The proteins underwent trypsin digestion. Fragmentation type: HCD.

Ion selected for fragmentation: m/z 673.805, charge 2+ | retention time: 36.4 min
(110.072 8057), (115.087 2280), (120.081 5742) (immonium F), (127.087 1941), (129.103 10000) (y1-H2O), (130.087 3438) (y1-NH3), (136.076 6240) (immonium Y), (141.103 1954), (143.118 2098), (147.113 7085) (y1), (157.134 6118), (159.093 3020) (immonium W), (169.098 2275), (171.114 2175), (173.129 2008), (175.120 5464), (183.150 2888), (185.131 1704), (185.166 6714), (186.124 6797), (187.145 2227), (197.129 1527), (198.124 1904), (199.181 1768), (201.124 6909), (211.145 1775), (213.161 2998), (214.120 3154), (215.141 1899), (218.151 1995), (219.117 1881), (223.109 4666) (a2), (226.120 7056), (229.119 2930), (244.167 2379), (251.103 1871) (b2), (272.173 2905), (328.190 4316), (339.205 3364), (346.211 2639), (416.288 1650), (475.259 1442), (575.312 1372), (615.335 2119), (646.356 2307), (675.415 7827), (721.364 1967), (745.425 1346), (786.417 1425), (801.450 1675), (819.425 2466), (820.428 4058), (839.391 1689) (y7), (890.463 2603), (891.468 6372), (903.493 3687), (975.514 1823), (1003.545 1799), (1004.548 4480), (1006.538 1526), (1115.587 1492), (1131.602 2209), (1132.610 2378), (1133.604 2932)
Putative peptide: SYAWENSFQSK, 90%
Mods: none
Formula: C61H83N15O20
Calculated monoisotopic mass: 1345.5939 Da
Share of listed intensity explained: 21%
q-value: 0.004
Neutral mass: 1345.595 Da